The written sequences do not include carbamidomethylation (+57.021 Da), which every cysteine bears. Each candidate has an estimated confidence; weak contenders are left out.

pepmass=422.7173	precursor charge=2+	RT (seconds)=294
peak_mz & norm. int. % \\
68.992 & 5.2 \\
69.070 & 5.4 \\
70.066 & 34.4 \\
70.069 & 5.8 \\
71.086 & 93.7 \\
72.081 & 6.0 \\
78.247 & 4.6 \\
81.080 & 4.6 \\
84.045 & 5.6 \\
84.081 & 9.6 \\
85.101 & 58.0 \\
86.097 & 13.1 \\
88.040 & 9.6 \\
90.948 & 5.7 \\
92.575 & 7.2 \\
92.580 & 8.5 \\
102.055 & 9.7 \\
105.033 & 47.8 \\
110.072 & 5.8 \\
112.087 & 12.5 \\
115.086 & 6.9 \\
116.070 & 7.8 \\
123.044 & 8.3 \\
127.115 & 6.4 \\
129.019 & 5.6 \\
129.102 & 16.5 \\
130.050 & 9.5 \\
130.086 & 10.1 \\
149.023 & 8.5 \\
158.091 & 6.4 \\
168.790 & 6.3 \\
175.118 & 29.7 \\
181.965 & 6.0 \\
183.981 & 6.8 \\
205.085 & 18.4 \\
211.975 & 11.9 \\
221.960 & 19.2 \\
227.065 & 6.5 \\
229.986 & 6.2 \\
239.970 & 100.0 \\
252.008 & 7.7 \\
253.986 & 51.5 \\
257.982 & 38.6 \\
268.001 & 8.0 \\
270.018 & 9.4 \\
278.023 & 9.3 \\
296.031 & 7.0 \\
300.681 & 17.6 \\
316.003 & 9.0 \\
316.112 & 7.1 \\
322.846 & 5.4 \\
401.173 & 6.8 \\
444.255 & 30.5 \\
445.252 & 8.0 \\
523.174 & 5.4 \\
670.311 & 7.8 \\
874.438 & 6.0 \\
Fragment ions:
  70.066 immonium P
  88.040 immonium D
  102.055 a1
  112.087 immonium R-NH3
  130.050 b1
  158.091 y1-NH3
  175.118 y1
  227.065 b2-H2O
  300.681 y5++
  401.173 b3
  444.255 y4
  670.311 b6
Suggested sequence: [Acetyl]-SDRPTAR - 0.90
Mods: acetylation on the N-terminus
Calculated mass: 843.4199 Da
Share of listed intensity explained: 20%
Bonds covered: 4 of 6

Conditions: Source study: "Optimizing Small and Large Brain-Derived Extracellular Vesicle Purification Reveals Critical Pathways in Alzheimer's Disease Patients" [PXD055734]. Taxon: Homo sapiens. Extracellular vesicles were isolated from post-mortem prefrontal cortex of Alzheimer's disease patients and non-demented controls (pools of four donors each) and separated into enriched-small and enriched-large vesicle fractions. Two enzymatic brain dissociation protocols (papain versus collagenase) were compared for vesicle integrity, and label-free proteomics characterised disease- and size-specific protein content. Sample details: material: brain-derived extracellular vesicles (prefrontal cortex, post-mortem); clinical group: Alzheimer's disease; extract: enriched-large extracellular vesicles; brain dissociation enzyme: collagenase. enzyme=trypsin. Precursors were fragmented using HCD; instrument: Q Exactive.